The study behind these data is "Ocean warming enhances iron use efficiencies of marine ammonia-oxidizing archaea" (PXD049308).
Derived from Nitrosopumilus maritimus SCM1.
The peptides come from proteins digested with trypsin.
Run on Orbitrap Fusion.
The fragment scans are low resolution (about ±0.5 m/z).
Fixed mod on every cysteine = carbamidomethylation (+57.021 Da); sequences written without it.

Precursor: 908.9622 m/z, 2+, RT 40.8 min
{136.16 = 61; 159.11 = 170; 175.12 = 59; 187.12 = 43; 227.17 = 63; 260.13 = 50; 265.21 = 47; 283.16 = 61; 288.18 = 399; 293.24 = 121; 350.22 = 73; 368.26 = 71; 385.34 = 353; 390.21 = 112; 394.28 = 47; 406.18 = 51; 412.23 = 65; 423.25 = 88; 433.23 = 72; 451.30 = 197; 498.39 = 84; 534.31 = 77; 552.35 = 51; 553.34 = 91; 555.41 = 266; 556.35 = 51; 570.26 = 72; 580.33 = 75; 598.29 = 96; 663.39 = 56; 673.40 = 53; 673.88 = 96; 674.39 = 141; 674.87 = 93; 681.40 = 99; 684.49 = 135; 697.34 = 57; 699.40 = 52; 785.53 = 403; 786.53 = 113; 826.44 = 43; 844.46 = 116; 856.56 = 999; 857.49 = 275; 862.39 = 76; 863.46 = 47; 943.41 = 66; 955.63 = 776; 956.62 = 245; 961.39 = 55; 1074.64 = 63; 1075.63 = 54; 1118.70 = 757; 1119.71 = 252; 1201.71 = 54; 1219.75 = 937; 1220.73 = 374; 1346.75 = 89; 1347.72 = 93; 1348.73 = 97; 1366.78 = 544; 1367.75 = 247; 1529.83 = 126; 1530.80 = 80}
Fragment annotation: y1 (175.12), y3 (385.34), y4 (498.39), y5 (555.41), y6 (684.49), y7 (785.53), y8 (856.56), y9 (955.63), y10 (1118.70), y11 (1219.75), y12 (1366.78), y13 (1529.83), b2 (159.11), b4 (451.30), b5 (598.29), b6 (699.40), b7 (862.39), b8 (961.39), y3-NH3 (368.26), y11-H2O (1201.71), y12-H2O (1348.73), b4-H2O (433.23), b5-H2O (580.33), b6-H2O (681.40), b7-H2O (844.46), b8-H2O (943.41), a3 (260.13), a4 (423.25), a5 (570.26), b3 or y2 (288.18), imm Y (136.16), y5 isotope (556.35), y7 isotope (786.53), y8 isotope (857.49), b7 isotope (863.46), y9 isotope (956.62), y10 isotope (1119.71), y11 isotope (1220.73), y12 isotope (1367.75), y13 isotope (1530.80)
Match: TGEYFTYVATEGLPLR (confident, 99%)
Modifications: none; Formula: C84H125N19O26; Bond coverage: 13 of 15; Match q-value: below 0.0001; Protein: Conserved hypothetical secreted protein (Nmar_0713, A9A4C0); Protein positions: 80-95; Organism: Nitrosopumilus maritimus